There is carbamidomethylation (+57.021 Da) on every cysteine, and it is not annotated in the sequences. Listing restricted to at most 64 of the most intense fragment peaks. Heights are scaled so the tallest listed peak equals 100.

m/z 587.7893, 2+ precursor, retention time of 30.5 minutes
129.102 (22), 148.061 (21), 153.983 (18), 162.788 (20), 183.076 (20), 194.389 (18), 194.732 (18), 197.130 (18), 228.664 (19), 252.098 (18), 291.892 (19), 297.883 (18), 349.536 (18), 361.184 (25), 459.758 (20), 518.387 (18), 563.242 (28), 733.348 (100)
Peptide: EALQGISDADR - fairly confident, 90%
Modifications: none; Bond coverage: 3 of 10; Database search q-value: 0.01
Ion assignments:
733.348	y7
563.242	y5
361.184	y3
183.076	b2-18

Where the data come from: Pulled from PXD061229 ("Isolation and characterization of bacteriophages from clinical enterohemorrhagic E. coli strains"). Eight temperate bacteriophages isolated from clinical enterohemorrhagic E. coli isolates were characterized by genome sequencing, electron microscopy and receptor identification. Proteomics of CsCl-purified phage particles confirmed which predicted phage proteins are present in the virions. Each run is one purified phage. Recorded for this sample: organism: Escherichia phage; strain: phi346; material: CsCl-purified phage particles; shiga toxin gene: stx2a present. Protein cleavage by trypsin. Instrument: Orbitrap Fusion Lumos; fragmentation: HCD.